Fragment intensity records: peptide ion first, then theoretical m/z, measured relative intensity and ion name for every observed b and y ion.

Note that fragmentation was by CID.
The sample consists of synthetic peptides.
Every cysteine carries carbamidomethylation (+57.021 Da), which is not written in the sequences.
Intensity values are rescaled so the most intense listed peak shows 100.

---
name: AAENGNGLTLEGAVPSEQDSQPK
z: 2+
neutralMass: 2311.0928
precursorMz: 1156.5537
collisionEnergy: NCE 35
mz: [1015.469,1297.638,1114.537,1242.596,1371.639,1070.511,1198.570,1585.770,1185.575,1484.723,459.256,702.342,793.389,831.384,918.416,941.469,1085.517,1127.533,727.337,828.385,1121.035]
intensity: [100.0,20.4,13.3,13.3,6.1,4.1,4.1,4.1,3.1,3.1,2.0,2.0,2.0,2.0,2.0,2.0,2.0,2.0,1.0,1.0,1.0]
assignment: ["y(9)","b(14)","y(10)","y(12)","y(13)","b(11)","b(13)","y(15)","y(11)","y(14)","y(4)","y(6)","y(15)++","y(7)","y(8)","b(10)","y(21)++","b(12)","b(8)","b(9)","y(22)++"]

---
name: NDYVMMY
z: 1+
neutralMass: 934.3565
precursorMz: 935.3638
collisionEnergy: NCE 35
mz: [754.290,623.249,492.209,393.140,444.162,543.231,706.294,313.122]
intensity: [100.0,35.0,32.0,26.0,4.0,4.0,3.0,2.0]
assignment: ["b(6)","b(5)","b(4)","b(3)","y(3)","y(4)","y(5)","y(2)"]

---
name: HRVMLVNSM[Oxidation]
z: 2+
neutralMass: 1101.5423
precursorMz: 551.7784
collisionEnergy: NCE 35
mz: [524.276,736.429,469.255,937.504,850.472,637.360,253.085,367.128,466.197,166.053,425.739,809.390,579.281,294.167,393.236,710.321,368.718,483.249,262.642]
intensity: [100.0,95.0,67.5,52.5,50.0,47.5,42.5,40.0,32.5,27.5,20.0,20.0,17.5,15.0,12.5,12.5,10.0,7.5,2.5]
assignment: ["b(4)","b(6)","b(8)++","b(8)","b(7)","b(5)","y(2)","y(3)","y(4)","y(1)","b(7)++","y(7)","y(5)","b(2)","b(3)","y(6)","b(6)++","y(8)++","b(4)++"]

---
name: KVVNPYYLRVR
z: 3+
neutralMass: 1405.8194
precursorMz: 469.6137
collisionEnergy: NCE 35
mz: [590.335,639.870,540.801,483.780,175.119,616.861,228.171,353.722,543.373,567.327]
intensity: [100.0,90.0,16.0,9.0,3.0,3.0,2.0,1.0,1.0,1.0]
assignment: ["y(9)++","y(10)++","y(8)++","y(7)++","y(1)","b(10)++","b(2)","y(5)++","y(4)","b(9)++"]

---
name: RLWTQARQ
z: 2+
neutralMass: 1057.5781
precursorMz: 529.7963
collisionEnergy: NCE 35
mz: [456.272,302.164,502.273,685.378,756.415,789.400,902.484,557.319,270.192,303.178,603.321,912.516,374.215,451.746,343.193,378.711,395.204]
intensity: [100.0,39.0,21.0,20.0,19.0,17.0,17.0,11.0,7.0,7.0,6.0,6.0,5.0,5.0,3.0,3.0,3.0]
assignment: ["b(3)","y(5)++","y(4)","b(5)","b(6)","y(6)","y(7)","b(4)","b(2)","y(2)","y(5)","b(7)","y(3)","y(7)++","b(5)++","b(6)++","y(6)++"]